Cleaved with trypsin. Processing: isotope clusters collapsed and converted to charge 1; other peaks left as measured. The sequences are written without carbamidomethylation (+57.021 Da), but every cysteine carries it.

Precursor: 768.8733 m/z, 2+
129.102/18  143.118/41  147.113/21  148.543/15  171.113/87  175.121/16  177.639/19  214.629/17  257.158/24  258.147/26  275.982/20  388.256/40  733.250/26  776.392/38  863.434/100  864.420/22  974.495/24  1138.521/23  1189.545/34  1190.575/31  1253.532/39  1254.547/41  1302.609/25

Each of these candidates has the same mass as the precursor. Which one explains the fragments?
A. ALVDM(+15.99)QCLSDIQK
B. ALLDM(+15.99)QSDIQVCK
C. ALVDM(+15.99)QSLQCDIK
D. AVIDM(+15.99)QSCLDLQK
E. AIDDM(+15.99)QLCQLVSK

The answer is D, AVIDM(+15.99)QSCLDLQK. Counting the matched b and y ions gives 5 for A, 1 for B, 5 for C, 7 for D and 1 for E.

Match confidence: 0.99
Peak identities: y1-H2O (129.102), a2 (143.118), y1 (147.113), b2 (171.113), y2-NH3 (258.147), y3 (388.256), y6 (776.392), y7 (863.434), y9 (1138.521), y10 (1253.532)